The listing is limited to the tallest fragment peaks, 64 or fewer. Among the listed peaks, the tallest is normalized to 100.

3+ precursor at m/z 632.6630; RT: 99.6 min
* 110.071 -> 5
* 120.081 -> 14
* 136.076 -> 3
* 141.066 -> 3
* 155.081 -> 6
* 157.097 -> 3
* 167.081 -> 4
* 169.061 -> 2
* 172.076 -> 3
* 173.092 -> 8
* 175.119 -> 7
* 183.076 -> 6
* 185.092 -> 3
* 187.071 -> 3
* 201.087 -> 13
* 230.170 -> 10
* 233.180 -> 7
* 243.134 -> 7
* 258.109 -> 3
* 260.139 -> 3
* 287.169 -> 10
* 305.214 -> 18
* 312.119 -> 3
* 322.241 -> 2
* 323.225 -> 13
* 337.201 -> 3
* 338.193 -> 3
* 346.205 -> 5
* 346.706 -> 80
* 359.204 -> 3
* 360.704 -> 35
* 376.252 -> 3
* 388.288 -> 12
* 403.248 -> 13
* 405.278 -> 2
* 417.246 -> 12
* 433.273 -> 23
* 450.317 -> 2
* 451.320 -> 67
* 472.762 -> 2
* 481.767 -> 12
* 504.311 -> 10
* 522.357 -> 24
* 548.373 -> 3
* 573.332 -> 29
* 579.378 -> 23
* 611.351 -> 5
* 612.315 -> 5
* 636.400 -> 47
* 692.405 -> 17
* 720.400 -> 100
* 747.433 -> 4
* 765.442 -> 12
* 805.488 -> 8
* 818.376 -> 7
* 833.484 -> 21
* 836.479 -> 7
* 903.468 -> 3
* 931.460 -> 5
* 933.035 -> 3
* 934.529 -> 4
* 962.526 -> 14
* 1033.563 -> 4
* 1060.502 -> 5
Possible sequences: {"[TMTpro]-QAS[Phospho]FLEAEGGAK[TMTpro]": 0.99}
Modified residues: a TMTpro tag on the N-terminus, phosphorylation on S3 and a TMTpro tag on K12 | Chemical formula: C68[13C]14H133N16[15N]4O28P | Calculated monoisotopic mass: 1894.9687 Da | Precursor mass error: -0.8 ppm | Matched intensity: 61% | Bond coverage: 10 of 11 | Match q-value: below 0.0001 | Taxon: Homo sapiens | Observed mass: 1894.967 Da | Order not shown by the fragments: S3-F4
Peak annotations: 120.08 immonium F | 169.06 internal EG-H2O | 173.09 internal EA-CO | 183.08 internal EA-H2O | 187.07 internal EG | 201.09 internal EA | 243.13 internal LE | 258.11 internal AEG | 305.21 cleaved tag | 405.28 a1 | 433.27 b1 | 451.32 y1 | 504.31 b2 | 522.36 y2 | 573.33 b3-H3PO4 | 579.38 y3 | 636.40 y4 | 720.40 b4-H3PO4 | 747.43 y5-H2O | 765.44 y5 | 818.38 b4 | 833.48 b5-H3PO4 | 836.48 y6 | 903.47 a5 | 931.46 b5 | 962.53 b6-H3PO4 | 1033.56 b7-H3PO4 | 1060.50 b6

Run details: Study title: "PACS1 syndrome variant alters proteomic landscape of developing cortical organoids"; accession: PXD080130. Derived from Homo sapiens. Proteins were cut into peptides with trypsin. Peptides were fragmented with HCD and the spectra were recorded on Orbitrap Fusion Lumos.